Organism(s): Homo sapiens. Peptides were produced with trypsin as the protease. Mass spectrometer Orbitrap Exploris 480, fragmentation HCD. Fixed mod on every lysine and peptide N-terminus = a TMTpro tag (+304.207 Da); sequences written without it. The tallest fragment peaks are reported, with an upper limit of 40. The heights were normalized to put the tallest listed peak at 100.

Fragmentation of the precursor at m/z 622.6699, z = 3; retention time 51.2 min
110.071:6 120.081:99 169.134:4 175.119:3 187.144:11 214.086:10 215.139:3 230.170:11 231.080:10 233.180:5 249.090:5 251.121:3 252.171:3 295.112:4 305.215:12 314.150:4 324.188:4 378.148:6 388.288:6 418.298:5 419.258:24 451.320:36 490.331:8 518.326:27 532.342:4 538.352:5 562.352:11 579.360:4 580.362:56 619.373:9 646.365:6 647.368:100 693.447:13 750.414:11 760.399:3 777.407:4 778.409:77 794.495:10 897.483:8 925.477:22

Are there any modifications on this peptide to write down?
Yes, it carries oxidation on M6.

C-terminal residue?
Lysine (K).

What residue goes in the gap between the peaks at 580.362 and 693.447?
The observed gap, 113.085, agrees with the residue mass of leucine or isoleucine (L/I), 113.084.

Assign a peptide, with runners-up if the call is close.
#1 NVEMFM(ox)TIEK	0.99

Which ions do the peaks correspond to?
120.081 [imm(F)], 187.144 [int(TI-CO)], 215.139 [int(TI)], 231.080 [int(M(ox)T-H2O)], 249.090 [int(M(ox)T)], 295.112 [int(FM(ox))], 305.215 [tag ion], 419.258 [b(1)], 451.320 [y(1)], 490.331 [a(2)], 518.326 [b(2)], 562.352 [y(2)-H2O], 580.362 [y(2)], 619.373 [a(3)], 647.368 [b(3)], 693.447 [y(3)], 750.414 [a(4)], 760.399 [b(4)-H2O], 778.409 [b(4)], 794.495 [y(4)], 897.483 [a(5)], 925.477 [b(5)]